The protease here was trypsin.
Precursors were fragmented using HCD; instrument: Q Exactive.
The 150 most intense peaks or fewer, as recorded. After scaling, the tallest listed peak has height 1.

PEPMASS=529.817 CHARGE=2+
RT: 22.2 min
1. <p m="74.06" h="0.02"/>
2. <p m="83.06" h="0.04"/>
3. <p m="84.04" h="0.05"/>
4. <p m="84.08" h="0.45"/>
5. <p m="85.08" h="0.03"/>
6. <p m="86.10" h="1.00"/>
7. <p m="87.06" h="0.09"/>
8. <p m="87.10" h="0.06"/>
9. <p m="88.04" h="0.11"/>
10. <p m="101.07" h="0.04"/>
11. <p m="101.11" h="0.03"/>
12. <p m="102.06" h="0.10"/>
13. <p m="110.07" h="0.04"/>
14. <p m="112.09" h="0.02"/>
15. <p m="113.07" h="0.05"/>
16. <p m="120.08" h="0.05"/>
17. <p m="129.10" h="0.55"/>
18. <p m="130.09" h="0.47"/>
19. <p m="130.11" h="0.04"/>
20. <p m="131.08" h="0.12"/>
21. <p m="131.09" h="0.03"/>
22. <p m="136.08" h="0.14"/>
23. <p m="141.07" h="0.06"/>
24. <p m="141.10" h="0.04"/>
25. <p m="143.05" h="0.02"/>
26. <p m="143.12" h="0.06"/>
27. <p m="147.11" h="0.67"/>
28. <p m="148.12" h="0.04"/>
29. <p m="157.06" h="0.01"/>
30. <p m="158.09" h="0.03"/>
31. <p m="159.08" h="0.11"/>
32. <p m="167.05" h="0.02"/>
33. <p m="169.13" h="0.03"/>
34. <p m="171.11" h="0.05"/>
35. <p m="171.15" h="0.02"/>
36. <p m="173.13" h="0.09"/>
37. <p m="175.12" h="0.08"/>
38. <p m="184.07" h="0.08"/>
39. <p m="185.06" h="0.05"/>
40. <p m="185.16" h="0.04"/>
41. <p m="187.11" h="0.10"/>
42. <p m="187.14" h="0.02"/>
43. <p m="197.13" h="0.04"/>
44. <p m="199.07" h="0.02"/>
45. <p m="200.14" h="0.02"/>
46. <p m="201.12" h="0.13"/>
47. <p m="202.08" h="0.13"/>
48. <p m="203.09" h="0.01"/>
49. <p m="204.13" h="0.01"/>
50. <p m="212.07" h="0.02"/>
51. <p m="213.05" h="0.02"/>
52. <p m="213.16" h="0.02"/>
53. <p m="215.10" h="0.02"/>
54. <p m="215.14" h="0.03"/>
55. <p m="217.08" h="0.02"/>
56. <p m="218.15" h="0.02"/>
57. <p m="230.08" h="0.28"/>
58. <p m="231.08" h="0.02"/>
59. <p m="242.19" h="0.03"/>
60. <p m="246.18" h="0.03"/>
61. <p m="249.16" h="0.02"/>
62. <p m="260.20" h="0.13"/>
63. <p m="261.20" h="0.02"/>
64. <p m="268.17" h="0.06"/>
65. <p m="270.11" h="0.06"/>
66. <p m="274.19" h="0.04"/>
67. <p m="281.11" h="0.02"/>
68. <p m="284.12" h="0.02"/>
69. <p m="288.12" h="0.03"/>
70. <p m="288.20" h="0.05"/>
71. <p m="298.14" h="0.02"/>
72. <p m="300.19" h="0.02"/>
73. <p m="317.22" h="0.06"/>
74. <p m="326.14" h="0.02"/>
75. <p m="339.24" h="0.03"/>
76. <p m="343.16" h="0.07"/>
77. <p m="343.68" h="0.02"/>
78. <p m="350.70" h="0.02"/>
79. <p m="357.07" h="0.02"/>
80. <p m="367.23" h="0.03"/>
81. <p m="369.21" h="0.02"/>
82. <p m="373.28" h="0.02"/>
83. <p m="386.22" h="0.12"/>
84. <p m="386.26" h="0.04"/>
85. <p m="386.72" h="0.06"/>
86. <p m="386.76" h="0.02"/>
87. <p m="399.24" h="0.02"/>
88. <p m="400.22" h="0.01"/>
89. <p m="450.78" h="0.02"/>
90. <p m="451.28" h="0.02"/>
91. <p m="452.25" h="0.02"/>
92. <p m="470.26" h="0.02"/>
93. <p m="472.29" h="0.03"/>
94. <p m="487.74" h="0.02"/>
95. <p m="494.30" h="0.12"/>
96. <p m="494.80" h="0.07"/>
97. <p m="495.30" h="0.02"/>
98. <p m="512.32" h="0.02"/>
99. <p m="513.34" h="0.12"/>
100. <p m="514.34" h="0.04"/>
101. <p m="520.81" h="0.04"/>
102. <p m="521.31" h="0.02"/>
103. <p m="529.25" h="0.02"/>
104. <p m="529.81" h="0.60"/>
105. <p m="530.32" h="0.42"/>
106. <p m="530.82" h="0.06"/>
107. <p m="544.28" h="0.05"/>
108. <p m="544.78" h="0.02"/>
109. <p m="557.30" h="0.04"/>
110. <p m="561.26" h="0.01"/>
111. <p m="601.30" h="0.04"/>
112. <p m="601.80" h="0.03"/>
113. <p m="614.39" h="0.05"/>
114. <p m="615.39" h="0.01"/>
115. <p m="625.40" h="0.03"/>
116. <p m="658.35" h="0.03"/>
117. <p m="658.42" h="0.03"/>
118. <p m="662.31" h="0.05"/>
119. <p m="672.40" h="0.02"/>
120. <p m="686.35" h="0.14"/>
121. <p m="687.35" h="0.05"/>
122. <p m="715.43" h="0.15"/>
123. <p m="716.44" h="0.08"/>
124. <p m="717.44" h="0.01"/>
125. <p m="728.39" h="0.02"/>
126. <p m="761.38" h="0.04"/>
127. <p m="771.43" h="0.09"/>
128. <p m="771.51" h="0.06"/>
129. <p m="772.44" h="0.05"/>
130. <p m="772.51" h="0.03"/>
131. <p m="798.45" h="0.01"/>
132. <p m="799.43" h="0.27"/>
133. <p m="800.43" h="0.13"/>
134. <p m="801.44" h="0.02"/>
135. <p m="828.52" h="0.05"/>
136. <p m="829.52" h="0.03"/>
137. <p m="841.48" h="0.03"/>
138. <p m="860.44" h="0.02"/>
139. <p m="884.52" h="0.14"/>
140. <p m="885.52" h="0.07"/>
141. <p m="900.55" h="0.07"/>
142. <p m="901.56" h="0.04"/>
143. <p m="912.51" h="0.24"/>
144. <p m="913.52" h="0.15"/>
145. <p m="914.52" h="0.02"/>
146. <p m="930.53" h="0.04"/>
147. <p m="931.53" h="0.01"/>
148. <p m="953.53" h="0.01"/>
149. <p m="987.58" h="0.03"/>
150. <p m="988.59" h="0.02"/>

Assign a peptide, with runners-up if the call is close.
ASEIRELLK 0.99

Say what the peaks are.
{"84.04": "imm(E-H2O)", "84.08": "imm(K-NH3)", "85.08": "imm(K-NH3) iso1", "86.10": "imm(L/I)", "87.10": "imm(L/I) iso1", "101.11": "imm(K)", "102.06": "imm(E)", "112.09": "imm(R-NH3)", "129.10": "y1-H2O", "130.09": "y1-NH3", "130.11": "y1-H2O iso1", "131.08": "a2", "131.09": "y1-NH3 iso1", "141.07": "b2-H2O", "147.11": "y1", "148.12": "y1 iso1", "159.08": "b2", "199.07": "internal-SE-H2O", "217.08": "internal-SE", "242.19": "y2-H2O", "260.20": "y2", "261.20": "y2 iso1", "270.11": "b3-H2O", "288.12": "b3", "343.68": "b6++", "373.28": "y3", "386.26": "y6++", "386.76": "y6++ iso1", "399.24": "internal-EIR", "400.22": "b7++", "450.78": "y7++", "451.28": "y7++ iso1", "494.30": "y8++", "494.80": "y8++ iso1", "495.30": "y8++ iso2", "512.32": "internal-IREL", "520.81": "precursor-H2O++", "521.31": "precursor-H2O++ iso1", "529.81": "precursor++", "530.32": "precursor++ iso1", "530.82": "precursor++ iso2", "557.30": "b5", "658.35": "a6", "658.42": "y5", "686.35": "b6", "687.35": "b6 iso1", "771.43": "a7", "771.51": "y6", "772.44": "a7 iso1", "772.51": "y6 iso1", "799.43": "b7", "800.43": "b7 iso1", "801.44": "b7 iso2", "884.52": "a8", "885.52": "a8 iso1", "900.55": "y7", "901.56": "y7 iso1", "912.51": "b8", "913.52": "b8 iso1", "914.52": "b8 iso2", "987.58": "y8", "988.59": "y8 iso1"}

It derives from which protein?
2-aminoadipate transaminase (SAMN05660923_02478, A0A1H3CEZ7, Tepidimicrobium xylanilyticum), residues 14 to 22.

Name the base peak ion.
Peak m/z 86.10 -> imm(L/I): the immonium ion of leucine or isoleucine.

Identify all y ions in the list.
y1, y2, y3, y5, y6, y7 and y8.

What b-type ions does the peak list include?
b2, b3, b5, b6, b7 and b8.